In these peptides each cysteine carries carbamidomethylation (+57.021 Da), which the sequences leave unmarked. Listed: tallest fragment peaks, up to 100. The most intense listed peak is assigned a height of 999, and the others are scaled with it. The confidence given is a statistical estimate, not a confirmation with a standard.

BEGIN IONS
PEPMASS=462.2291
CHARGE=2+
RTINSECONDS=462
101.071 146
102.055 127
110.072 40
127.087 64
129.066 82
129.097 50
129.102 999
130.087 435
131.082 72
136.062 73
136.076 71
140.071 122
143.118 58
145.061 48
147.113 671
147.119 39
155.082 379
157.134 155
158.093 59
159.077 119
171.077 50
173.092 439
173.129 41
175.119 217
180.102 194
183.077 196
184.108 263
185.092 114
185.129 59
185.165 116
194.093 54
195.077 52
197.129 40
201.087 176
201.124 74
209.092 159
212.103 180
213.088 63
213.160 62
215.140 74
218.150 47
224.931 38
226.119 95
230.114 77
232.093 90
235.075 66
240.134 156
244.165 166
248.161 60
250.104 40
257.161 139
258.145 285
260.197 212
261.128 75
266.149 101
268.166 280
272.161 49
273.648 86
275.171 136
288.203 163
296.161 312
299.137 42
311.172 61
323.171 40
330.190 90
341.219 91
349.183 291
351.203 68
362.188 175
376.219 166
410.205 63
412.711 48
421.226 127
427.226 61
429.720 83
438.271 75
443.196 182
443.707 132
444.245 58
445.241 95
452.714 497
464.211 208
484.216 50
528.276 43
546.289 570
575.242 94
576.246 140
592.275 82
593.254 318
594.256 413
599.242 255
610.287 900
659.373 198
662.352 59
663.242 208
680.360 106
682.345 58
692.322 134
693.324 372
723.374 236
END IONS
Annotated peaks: [(147.113, "y1 +K"), (275.171, "y2 +Q"), (376.219, "y3 +T"), (610.287, "y5 +M[Oxidation]S"), (723.374, "y6 +I"), (362.188, "y6^2"), (201.087, "b2 +EA"), (129.102, "y1-18"), (130.087, "y1-17"), (257.161, "y2-18"), (258.145, "y2-17"), (445.241, "y4-18"), (546.289, "y5-64"), (592.275, "y5-18"), (659.373, "y6-64"), (330.190, "y6-64^2"), (183.077, "b2-18"), (296.161, "b3-18"), (443.196, "b4-18"), (102.055, "a1"), (173.092, "a2"), (101.071, "Q immonium")]
Peptide matches:
* EAIM[Oxidation]STQK: 0.98
Modified residues: oxidation on M4
Backbone bonds with an ion: 5 of 7
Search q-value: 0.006
Residues whose order the peaks leave open: E1-A2, M4-S5

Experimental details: Sample conditions: organism: Arabidopsis thaliana; strain: Col-0; material: purified chloroplasts from rosette leaves; time: about 9 weeks after sowing; medium: potting mix, short day (10 h light); extract: PreOmics iST lysis, S-trap tryptic digest. Digestion enzyme: trypsin. MS/MS on Q Exactive HF, fragmentation by HCD.